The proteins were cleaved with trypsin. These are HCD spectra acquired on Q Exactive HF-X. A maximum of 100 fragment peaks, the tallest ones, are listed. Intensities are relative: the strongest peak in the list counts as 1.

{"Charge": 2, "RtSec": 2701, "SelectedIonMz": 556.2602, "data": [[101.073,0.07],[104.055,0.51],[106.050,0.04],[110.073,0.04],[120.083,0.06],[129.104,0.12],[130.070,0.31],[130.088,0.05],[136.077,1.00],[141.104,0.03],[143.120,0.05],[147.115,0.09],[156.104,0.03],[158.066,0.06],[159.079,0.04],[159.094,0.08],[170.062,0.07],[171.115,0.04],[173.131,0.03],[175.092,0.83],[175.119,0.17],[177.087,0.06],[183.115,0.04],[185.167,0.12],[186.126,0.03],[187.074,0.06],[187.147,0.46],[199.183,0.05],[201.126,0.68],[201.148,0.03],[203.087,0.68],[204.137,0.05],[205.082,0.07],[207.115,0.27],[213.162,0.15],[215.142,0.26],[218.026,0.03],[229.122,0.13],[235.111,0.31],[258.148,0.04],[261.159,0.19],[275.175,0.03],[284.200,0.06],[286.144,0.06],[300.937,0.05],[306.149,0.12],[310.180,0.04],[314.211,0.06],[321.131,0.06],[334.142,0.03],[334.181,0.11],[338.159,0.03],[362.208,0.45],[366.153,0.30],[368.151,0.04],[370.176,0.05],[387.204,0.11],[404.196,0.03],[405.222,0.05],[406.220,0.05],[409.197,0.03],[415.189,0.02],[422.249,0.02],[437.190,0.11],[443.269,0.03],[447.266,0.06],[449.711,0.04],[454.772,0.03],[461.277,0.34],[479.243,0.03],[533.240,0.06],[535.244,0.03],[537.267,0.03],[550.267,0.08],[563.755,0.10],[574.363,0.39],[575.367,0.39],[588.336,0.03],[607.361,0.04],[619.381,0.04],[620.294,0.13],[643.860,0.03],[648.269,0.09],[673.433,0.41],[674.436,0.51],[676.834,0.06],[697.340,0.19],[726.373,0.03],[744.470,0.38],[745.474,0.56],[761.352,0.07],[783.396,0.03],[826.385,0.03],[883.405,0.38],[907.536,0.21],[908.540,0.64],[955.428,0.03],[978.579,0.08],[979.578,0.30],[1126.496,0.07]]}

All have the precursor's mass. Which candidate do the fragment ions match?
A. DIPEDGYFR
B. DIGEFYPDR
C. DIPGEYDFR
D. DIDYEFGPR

The answer is B.

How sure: 90%
Explained peaks: y1 (175.12); y3 (387.20); y4 (550.27); y5 (697.34); y6 (826.39); y7 (883.41); b2 (229.12); b3 (286.14); b4 (415.19); y3-NH3 (370.18); y4-NH3 (533.24); a2 (201.13); a3 (258.15); int(GEF) (334.14); immonium F (120.08); immonium Y (136.08)
Probable co-eluting peptide: MAYAVIVTGGK (2+), giving y1 (147.12); b2 (203.09); y2 (204.14); y3 (261.16); y4 (362.21); b3 (366.15); b4 (437.19); y5 (461.28); y6 (574.36); y7 (673.43); y8 (744.47); y9 (907.54); y10 (978.58)